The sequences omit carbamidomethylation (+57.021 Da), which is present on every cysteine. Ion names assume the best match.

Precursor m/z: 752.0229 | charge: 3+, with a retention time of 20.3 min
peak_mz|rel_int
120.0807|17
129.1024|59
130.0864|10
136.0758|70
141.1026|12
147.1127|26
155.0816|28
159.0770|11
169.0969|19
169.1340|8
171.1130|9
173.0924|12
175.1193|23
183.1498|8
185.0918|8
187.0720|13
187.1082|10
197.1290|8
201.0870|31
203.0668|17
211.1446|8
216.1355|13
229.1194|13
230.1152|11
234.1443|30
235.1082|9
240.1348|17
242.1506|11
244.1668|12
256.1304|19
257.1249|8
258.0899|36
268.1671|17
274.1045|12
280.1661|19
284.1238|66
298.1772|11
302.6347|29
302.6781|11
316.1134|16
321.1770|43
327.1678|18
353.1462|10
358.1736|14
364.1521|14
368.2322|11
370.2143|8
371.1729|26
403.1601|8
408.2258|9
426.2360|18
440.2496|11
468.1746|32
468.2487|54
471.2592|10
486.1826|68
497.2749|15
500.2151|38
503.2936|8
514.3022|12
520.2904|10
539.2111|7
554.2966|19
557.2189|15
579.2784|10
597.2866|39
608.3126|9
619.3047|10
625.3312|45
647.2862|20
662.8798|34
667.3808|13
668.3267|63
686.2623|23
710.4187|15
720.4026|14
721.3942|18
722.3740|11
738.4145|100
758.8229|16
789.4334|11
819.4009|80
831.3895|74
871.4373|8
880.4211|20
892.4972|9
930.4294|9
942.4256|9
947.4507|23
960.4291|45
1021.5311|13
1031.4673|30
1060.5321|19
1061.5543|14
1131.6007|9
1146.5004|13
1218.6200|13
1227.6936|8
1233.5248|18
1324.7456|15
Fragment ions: 120.0807 -> imm F | 129.1024 -> y(1)-H2O | 130.0864 -> y(1)-NH3 | 136.0758 -> imm Y | 141.1026 -> a(2) | 147.1127 -> y(1) | 155.0816 -> PG internal | 159.0770 -> GE-CO internal | 169.0969 -> b(2) | 169.1340 -> PV-CO internal | 173.0924 -> AE-CO internal | 183.1498 -> LP-CO internal | 187.0720 -> GE internal | 197.1290 -> PV internal | 201.0870 -> AE internal | 203.0668 -> SD internal | 211.1446 -> LP internal | 216.1355 -> y(2)-H2O | 230.1152 -> TQ internal | 234.1443 -> y(2) | 235.1082 -> YA internal | 242.1506 -> QL internal | 257.1249 -> QQ internal | 268.1671 -> b(3) | 274.1045 -> GES internal | 280.1661 -> PVT-H2O internal | 284.1238 -> PGE internal | 298.1772 -> PVT internal | 316.1134 -> DAE internal | 321.1770 -> y(3) | 358.1736 -> TQQ internal | 364.1521 -> AEY internal | 426.2360 -> PVTQ internal | 468.2487 -> y(4) | 471.2592 -> TQQL internal | 486.1826 -> PGESD internal | 497.2749 -> b(5) | 554.2966 -> PVTQQ internal | 557.2189 -> PGESDA internal | 579.2784 -> y(5)-H2O | 597.2866 -> y(5) | 625.3312 -> b(6) | 667.3808 -> PVTQQL internal | 668.3267 -> y(6) | 710.4187 -> a(7) | 720.4026 -> b(7)-H2O | 721.3942 -> b(7)-NH3 | 738.4145 -> b(7) | 758.8229 -> y(14)++ | 831.3895 -> y(7) | 892.4972 -> b(9) | 942.4256 -> y(8)-H2O | 960.4291 -> y(8) | 1021.5311 -> b(10) | 1031.4673 -> y(9) | 1146.5004 -> y(10) | 1233.5248 -> y(11)
Best candidate: APVTQQLPGESDAEYAEFSSK, 99%
Mods: none
Chemical formula: C98H148N24O37
Precursor error: +1.4 ppm
Explained intensity: 66%
Bond coverage: 17 of 20
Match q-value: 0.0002
Taxon: Brachypodium distachyon

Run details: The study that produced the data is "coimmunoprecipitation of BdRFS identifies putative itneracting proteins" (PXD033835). The sample analysed here came from Brachypodium distachyon. Recorded for this sample: material: leaf; health: healthy; extract: co-immunoprecipitation eluate, in-gel trypsin digest. Enzymatic digestion was performed using trypsin. The peptide ions were fragmented by HCD; the mass spectrometer was Q Exactive HF.